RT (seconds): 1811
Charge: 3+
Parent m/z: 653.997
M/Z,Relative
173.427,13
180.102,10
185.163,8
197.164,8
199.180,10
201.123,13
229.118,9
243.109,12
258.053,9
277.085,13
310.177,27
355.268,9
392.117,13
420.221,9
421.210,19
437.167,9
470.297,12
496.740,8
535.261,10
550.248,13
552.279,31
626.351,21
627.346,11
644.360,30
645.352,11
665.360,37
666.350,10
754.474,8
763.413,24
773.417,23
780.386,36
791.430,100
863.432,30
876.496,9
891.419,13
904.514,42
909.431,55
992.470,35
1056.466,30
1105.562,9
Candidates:
- KLIDSSFIM[Oxidation]EDLNQYK (99%)
Formula: C87H138N20O29S
Calculated mass: 1958.9659 Da
Bonds covered: 10 of 15
Protein: FAD dependent oxidoreductase (fixC, D5REM2)
Location: 351-366
Organism: Fusobacterium nucleatum
Order not fixed by the main ion series: K1-I3, N13-Q14, Y15-K16
Fragment matches: 310.177: y2 | 552.279: y4 | 665.360: y5 | 780.386: y6 | 909.431: y7 | 1056.466: y8 | 355.268: b3 | 470.297: b4 | 644.360: b6 | 791.430: b7 | 904.514: b8 | 420.221: y3-H2O | 421.210: y3-NH3 | 891.419: y7-H2O | 992.470: y8-CH4SO | 626.351: b6-H2O | 773.417: b7-H2O | 201.123: internal-ID-CO | 229.118: internal-ID | 243.109: internal-NQ | 277.085: internal-M[Oxidation]E | 437.167: internal-DSSF

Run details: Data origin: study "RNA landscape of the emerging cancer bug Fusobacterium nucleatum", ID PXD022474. Species of origin: Fusobacterium nucleatum subsp. nucleatum ATCC 23726. Protease used: trypsin. Instrument used: Orbitrap Fusion. Fragmentation used: HCD.